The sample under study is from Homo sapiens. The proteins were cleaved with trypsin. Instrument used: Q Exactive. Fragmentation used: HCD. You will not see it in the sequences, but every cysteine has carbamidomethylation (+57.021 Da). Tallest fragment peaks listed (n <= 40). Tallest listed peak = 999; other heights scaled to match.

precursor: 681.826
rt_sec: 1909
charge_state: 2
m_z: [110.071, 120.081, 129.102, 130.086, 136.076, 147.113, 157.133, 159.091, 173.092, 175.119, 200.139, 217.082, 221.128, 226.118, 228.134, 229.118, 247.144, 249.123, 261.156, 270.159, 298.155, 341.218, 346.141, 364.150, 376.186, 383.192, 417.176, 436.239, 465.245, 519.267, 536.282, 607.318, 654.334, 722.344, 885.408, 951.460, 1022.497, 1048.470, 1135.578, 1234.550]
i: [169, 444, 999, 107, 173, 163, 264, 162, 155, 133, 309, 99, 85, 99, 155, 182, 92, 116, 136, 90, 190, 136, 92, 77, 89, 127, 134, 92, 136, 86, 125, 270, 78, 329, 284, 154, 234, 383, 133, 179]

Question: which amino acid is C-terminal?
That is lysine (K).

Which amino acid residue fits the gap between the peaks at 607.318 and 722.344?
Subtraction gives 115.026, which matches the residue mass of asparagine (N) with deamidation (115.027).

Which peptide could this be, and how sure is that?
1) KWYYN[+0.9840]AAGFNK (0.99)

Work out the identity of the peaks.
129.102: y1-H2O, 120.081: immonium F, 1048.470: y9, 722.344: y7, 885.408: y8, 607.318: y6, 298.155: b2-NH3, 1234.550: y10, 136.076: immonium Y, 147.113: y1, 159.091: immonium W, 465.245: y4, 261.156: y2, 536.282: y5, 130.086: y1-NH3

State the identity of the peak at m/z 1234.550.
m/z 1234.550, ion y10, the last 10 residues (WYYNAAGFNK), charge 1+.

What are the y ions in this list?
y1, y2, y4, y5, y6, y7, y8, y9 and y10.